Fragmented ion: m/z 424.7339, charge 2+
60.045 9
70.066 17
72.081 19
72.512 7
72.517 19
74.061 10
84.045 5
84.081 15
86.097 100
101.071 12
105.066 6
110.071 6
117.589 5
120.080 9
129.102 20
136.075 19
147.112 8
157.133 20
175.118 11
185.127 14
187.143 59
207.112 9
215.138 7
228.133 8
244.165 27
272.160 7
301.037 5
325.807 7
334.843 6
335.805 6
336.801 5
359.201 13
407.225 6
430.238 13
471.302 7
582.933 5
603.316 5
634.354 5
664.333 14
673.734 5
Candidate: LASFAPSR, 0.98
PTMs: none; Molecular formula: C38H61N11O11; Error: -2.3 ppm; Matched intensity: 48%; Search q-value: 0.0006; Residues whose order the peaks leave open: L1-A2, P6-S7
Marked peaks: S immonium (60.045); P immonium (70.066); L/I immonium (86.097); F immonium (120.080); a2 (157.133); y1 (175.118); b2 (185.127); y4-NH3++ (207.112); a3 (244.165); b3 (272.160); y3 (359.201); y4 (430.238); y6 (664.333)

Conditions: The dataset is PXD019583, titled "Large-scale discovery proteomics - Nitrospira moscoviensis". The sample under study is from Nitrospira moscoviensis. Sample conditions: run type: fraction series; strain: M-1; genome: NZ_CP011801.1; material: cells; medium: NOB mineral salts medium with nitrite; setting: membrane bioreactor, steady state; extract: soluble protein fraction, high pH reversed-phase fractionated; fraction: high pH fraction 5. For digestion, trypsin was used. Acquired on Q Exactive.